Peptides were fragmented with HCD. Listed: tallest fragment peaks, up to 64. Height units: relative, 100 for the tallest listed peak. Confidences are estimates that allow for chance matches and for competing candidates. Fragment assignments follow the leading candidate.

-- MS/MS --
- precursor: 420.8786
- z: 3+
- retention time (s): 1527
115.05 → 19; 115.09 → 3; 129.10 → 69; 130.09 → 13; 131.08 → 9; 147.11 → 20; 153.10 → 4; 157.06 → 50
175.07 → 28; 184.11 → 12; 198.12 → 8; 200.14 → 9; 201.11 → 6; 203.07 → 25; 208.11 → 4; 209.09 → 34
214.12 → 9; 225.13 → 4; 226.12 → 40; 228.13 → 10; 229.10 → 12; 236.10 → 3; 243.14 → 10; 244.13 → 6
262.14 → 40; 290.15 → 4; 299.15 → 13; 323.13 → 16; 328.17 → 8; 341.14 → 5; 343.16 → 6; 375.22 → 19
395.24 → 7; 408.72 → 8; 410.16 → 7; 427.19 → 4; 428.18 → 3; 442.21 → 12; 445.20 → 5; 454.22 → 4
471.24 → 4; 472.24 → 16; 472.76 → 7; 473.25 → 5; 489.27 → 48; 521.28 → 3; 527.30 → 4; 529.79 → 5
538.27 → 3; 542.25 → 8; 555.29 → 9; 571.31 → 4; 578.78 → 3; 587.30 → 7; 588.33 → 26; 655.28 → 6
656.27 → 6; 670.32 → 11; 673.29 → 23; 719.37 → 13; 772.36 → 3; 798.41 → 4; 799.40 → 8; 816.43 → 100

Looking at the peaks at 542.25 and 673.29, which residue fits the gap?
A residue mass of 131.04, that of methionine (M), matches the observed gap of 131.04.

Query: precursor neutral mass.
1259.614 Da, found by subtracting 1.00728 from the m/z and multiplying the difference by 3.

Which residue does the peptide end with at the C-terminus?
It is lysine (K).

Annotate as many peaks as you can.
y1-H2O 129.10
y1-NH3 130.09
y1 147.11
a2 175.07
int NL-CO 200.14
int PM-CO 201.11
b2 203.07
int VN 214.12
int NL 228.13
int PM 229.10
int NK 243.14
y2-H2O 244.13
y2 262.14
int PMV 328.17
int NLD 343.16
y3 375.22
y7(2+) 408.72
b4-H2O 427.19
b4-NH3 428.18
int PMVN 442.21
b4 445.20
int NKPM 471.24
y4-NH3 472.24
y8(2+) 472.76
y4 489.27
y9-NH3(2+) 521.28
y9(2+) 529.79
b5 542.25
int PMVNL 555.29
y5-NH3 571.31
y10-NH3(2+) 578.78
y10(2+) 587.30
y5 588.33
b6-H2O 655.28
b6-NH3 656.27
int PMVNLD 670.32
b6 673.29
y6 719.37
b7 772.36
y7-H2O 798.41
y7-NH3 799.40
y7 816.43

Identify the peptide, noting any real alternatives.
SDNKPMVNLDK [0.99]

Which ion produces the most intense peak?
That peak, m/z 816.43, is y7: the last 7 residues (PMVNLDK), charge 1+.

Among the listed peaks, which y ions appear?
y1, y2, y3, y4, y5, y6, y7, y8, y9 and y10.